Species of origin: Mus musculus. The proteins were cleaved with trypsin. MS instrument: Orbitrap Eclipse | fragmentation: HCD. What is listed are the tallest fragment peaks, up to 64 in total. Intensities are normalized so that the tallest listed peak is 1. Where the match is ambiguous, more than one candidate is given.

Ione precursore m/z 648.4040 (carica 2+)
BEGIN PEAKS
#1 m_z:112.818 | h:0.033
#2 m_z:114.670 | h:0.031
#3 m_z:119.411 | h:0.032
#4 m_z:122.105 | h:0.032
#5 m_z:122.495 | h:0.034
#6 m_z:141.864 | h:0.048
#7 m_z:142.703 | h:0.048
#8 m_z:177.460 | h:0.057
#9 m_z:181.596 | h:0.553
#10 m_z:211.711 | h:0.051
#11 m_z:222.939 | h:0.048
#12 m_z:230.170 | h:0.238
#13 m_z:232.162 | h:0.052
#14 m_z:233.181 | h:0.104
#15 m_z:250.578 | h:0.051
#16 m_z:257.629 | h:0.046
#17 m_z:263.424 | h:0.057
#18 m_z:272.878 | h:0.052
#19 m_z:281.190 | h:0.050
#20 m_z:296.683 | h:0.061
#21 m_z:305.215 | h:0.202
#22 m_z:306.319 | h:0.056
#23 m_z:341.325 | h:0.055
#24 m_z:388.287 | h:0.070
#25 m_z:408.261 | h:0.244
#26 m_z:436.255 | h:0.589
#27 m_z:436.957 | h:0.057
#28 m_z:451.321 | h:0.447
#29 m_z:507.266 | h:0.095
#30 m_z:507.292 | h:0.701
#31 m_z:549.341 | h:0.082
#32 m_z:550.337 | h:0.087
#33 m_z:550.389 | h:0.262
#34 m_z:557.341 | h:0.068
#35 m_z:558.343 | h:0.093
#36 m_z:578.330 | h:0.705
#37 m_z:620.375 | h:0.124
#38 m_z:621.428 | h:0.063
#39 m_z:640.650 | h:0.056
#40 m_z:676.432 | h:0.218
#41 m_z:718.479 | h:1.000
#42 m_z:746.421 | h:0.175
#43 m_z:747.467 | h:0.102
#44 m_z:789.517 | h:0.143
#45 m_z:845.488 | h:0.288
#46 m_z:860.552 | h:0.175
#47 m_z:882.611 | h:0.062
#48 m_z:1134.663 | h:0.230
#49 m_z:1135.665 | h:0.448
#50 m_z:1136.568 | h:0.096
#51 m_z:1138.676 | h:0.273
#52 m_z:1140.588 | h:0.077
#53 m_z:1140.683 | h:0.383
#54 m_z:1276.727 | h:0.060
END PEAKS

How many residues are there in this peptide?
Peptide length = 7 residues.

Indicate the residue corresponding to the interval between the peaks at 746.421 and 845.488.
Here the gap is 99.067, a match for valine (V) with its residue mass of 99.068.

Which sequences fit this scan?
(tmtpro)-MAAPAVK(tmtpro) (99%)

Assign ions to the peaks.
451.32: y1 +K(tmtpro); 550.39: y2 +V; 621.43: y3 +A; 718.48: y4 +P; 789.52: y5 +A; 860.55: y6 +A; 436.26: b1 +(tmtpro)-M; 507.29: b2 +A; 578.33: b3 +A; 746.42: b5 +PA; 845.49: b6 +V; 408.26: a1; 550.34: a3; 305.22: cleaved tag

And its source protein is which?
Kinesin family member 13B (Kif13b, A0A286YCV9), residues 1525 to 1531.

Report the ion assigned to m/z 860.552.
The ion at m/z 860.552 is y6, corresponding to the last 6 residues (AAPAVK), charge 1+.

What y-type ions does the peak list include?
y1, y2, y3, y4, y5 and y6.

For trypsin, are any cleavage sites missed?
It has none.